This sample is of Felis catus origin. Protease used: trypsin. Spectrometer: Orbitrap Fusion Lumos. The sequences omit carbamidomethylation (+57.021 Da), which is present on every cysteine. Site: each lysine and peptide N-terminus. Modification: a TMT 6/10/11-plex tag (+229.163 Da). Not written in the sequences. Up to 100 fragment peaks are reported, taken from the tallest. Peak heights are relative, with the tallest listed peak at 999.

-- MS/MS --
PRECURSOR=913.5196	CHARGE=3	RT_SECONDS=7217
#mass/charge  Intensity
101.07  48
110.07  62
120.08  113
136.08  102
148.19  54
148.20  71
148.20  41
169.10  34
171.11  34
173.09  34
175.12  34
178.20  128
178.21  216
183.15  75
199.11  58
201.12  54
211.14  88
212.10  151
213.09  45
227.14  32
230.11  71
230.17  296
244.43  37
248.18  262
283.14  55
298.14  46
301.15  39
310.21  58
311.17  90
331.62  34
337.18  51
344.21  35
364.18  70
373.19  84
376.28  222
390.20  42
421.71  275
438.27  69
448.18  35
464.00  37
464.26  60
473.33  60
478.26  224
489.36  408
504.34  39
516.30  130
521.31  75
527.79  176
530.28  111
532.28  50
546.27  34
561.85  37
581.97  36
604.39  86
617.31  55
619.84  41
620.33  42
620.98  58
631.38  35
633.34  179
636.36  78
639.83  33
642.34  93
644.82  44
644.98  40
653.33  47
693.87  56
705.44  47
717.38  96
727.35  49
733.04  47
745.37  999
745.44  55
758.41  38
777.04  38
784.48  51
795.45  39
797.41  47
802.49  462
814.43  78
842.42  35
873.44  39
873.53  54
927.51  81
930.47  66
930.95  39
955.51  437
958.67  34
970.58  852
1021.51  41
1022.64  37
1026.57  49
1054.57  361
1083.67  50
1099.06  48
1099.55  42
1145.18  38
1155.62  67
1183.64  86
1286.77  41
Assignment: NGESQPLVQTAVTTIPAPTDLK (99%)
Elemental formula: C115[13C]8H206N28[15N]2O39
Calculated monoisotopic mass: 2737.5268 Da
Precursor mass error: +3.7 ppm
Protein match: Fibronectin (FN1, A0ABI7ZS30)
Residues: 1709-1730
Protein's organism: Felis catus
Observed mass: 2737.537 Da
Residues the ladder does not order: G2-E3, Q9-T14
Peaks accounted for: 101.07 (imm Q), 169.10 (int. PA), 171.11 (int. AV), 173.09 (int. TA), 183.15 (int. PL-28), 199.11 (int. PT), 201.12 (int. VT), 211.14 (int. PL), 212.10 (int. QT-18), 230.11 (int. QT), 230.17 (tag ion), 283.14 (int. QTA-18), 301.15 (int. QTA), 310.21 (int. PLV), 344.21 (b1), 376.28 (y1), 438.27 (int. QPLV), 489.36 (y2), 530.28 (b3), 604.39 (y3), 617.31 (b4), 705.44 (y4), 717.38 (a5), 727.35 (b5-18), 745.37 (b5), 784.48 (y5-18), 802.49 (y5), 814.43 (a6), 842.42 (b6), 873.53 (y6), 927.51 (a7), 955.51 (b7), 970.58 (y7), 1026.57 (a8), 1054.57 (b8), 1083.67 (y8)